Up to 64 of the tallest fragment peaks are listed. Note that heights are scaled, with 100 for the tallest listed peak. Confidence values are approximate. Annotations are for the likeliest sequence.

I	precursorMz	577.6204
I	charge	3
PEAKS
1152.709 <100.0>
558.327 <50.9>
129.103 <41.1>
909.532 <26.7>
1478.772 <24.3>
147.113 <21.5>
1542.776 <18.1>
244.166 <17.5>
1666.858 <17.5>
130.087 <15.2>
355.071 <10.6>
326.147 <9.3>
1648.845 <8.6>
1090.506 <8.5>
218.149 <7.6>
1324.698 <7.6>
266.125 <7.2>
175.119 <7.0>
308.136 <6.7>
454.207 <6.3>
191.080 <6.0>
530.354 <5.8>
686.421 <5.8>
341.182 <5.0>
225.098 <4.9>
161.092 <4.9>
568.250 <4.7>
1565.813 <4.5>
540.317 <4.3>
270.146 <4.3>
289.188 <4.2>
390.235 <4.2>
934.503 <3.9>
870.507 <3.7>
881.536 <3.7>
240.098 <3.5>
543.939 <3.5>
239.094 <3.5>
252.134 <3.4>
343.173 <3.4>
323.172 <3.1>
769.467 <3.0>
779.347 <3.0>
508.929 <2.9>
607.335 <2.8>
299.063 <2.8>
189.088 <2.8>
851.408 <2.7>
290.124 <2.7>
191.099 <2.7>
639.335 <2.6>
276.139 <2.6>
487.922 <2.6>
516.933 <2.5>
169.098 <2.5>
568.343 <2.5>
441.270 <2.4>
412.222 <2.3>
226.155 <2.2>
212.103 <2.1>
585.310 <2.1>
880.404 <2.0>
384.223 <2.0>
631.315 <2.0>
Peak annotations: [(558.327, "y6"), (129.103, "y1-H2O"), (1478.772, "y14-CH4SO"), (147.113, "y1"), (1542.776, "y14"), (130.087, "y1-NH3"), (326.147, "b3"), (218.149, "y2"), (308.136, "b3-H2O"), (454.207, "b4"), (686.421, "y7"), (341.182, "internal PATA"), (161.092, "a2"), (568.250, "b5"), (1565.813, "y15-CH4SO"), (540.317, "y6-H2O"), (270.146, "internal PAT"), (289.188, "y3"), (390.235, "y4"), (934.503, "y9"), (870.507, "y9-CH4SO"), (543.939, "y15^3"), (252.134, "internal PAT-H2O"), (779.347, "b7-H2O"), (607.335, "y12-CH4SO^2"), (189.088, "b2"), (639.335, "y12^2"), (412.222, "internal PATAA")]
What it could be:
1. TSHQNTQTM(ox)KPATAAK 99%
PTMs: oxidation on M9
Calculated mass: 1729.8417 Da
Precursor error: -1.4 ppm
Explained intensity: 48%
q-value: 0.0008
Protein match: Uncharacterized protein (SRIMR7_33825, A0ABY3Z9Z1)
Taxon: Streptomyces rimosus
Measured neutral mass: 1729.839 Da
Specificity: one end was not made by the enzyme
Residues whose order the peaks leave open: T6-Q7, T8-M9, P11-A12

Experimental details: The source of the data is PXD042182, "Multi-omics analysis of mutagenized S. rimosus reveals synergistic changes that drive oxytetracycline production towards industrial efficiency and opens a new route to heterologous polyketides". Organism of origin: Streptomyces rimosus subsp. rimosus. Digestion protease: trypsin. Which instrument? Q Exactive HF. These are deconvoluted peaks, so an ion of higher charge, the precursor included, can appear at its 1+ m/z.